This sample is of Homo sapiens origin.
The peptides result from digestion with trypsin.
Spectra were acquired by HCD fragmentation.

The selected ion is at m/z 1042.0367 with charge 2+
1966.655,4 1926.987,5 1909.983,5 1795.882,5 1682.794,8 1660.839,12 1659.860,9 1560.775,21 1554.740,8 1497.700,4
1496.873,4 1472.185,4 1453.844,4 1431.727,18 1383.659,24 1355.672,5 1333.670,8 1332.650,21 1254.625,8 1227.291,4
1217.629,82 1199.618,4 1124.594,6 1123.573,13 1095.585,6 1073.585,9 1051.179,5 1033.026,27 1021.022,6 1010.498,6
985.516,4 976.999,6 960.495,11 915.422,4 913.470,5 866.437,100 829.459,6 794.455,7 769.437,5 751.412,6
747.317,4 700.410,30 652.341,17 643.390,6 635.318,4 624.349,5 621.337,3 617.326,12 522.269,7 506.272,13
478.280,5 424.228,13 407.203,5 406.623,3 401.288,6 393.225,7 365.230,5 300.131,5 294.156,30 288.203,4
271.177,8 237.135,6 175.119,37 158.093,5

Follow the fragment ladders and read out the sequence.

Precursor (2+) at m/z 1042.0367: neutral mass 2082.059 Da.

Start at 19.018 (water plus a proton) and follow the y series from the C-terminus:
y1 175.119: +156.101 = R
y2 288.203: +113.084 = L/I
y3 401.288: +113.085 = L/I
y(n) 643.390: +242.102 = a mass that would fit N + Q
y(n) 700.410: +57.020 = G
y(n) 829.459: +129.049 = E
y(n) 960.495: +131.036 = M
y(n) 1073.585: +113.090 = L/I
y(n) 1217.629: +144.044 = a mass that would fit G + S
y(n) 1332.650: +115.021 = D
y(n) 1431.727: +99.077 = V
y(n) 1560.775: +129.048 = E
y(n) 1659.860: +99.085 = V
The whole peptide (MH+) lies 423.21 above the last y ion, matching a gap of unknown composition

Reading from the N-terminal end, the b series starts at a proton (1.007):
b(n) 424.228: +423.221 = a gap of unknown composition
b(n) 652.341: +228.113 = a mass that would fit D + L/I, or E + V, or M + P
b(n) 751.412: +99.071 = V
b(n) 866.437: +115.025 = D
b(n) 1010.498: +144.061 = a mass that would fit G + S
b(n) 1123.573: +113.075 = L/I
b(n) 1254.625: +131.052 = M
b(n) 1383.659: +129.034 = E
b(n) 1497.700: +114.041 = a mass that would fit N, or G + G
b(n) 1554.740: +57.040 = G
b(n) 1682.794: +128.054 = Q
b(n) 1795.882: +113.088 = L/I
The gap from the last b ion to the whole peptide (MH+, less water) is 269.17, which corresponds to a mass that would fit L/I + R

b 1497.700 plus y 643.390 differs from the neutral mass plus two protons by 57.02 = G

Reading, N- to C-terminus: (423.221 Da)VEVD(144.061 Da)LMEGGGQLLR (unresolved stretches are given as masses). L = Leu or Ile.

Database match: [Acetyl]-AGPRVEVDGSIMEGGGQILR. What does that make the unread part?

423.221 = [Acetyl]-AGPR (calculated 423.223)
144.061 = GS (calculated 144.053)
Whole peptide: calculated 2082.053 Da, measured 2082.059.

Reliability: very high, 99%
Matched peaks: 158.093 [y1-NH3], 175.119 [y1], 271.177 [y2-NH3], 288.203 [y2], 300.131 [internal GGGQ], 401.288 [y3], 407.203 [b4-NH3], 424.228 [b4], 506.272 [b5-NH3], 624.349 [a6], 635.318 [b6-NH3], 643.390 [y6], 652.341 [b6], 700.410 [y7], 751.412 [b7], 829.459 [y8], 866.437 [b8], 960.495 [y9], 976.999 [y19-NH3^2], 985.516 [y19^2], 1010.498 [b10], 1033.026 [prec-H2O^2], 1073.585 [y10], 1095.585 [a11], 1123.573 [b11], 1199.618 [y12-H2O], 1217.629 [y12], 1254.625 [b12], 1332.650 [y13], 1355.672 [a13], 1383.659 [b13], 1431.727 [y14], 1497.700 [b15], 1554.740 [b16], 1560.775 [y15], 1659.860 [y16], 1682.794 [b17], 1795.882 [b18]